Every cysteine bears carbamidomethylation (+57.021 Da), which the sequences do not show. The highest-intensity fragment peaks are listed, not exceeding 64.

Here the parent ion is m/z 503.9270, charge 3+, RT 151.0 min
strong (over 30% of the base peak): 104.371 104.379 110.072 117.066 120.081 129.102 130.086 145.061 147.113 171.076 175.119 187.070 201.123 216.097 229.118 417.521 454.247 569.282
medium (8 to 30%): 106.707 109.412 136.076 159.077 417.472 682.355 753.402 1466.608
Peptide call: SGAADIELALDAAHR - 0.99
Modified residues: none; Molecular formula: C63H104N20O23; Intensity explained: 38%; From protein: Acetaldehyde dehydrogenase 2 (acoD, A0ABR4REY3); Location: 76-90; Species: Bordetella bronchiseptica; Measured neutral mass: 1508.759 Da; Residues whose order the peaks leave open: S1-G2, A4-L8, A12-H14
Marked peaks: b2 145.06, imm. H 110.07, b3 216.10, y5 569.28, y4 454.25, y1 175.12, a2 117.07, y7 753.40, y6 682.36

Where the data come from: organism=Bordetella bronchiseptica. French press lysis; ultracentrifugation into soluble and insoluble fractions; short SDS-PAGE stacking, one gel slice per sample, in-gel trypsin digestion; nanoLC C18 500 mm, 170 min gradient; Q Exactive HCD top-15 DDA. The sample: material: cells; medium: Stainer-Scholte medium. Peptides were produced with trypsin as the protease. The spectra were recorded on Q Exactive.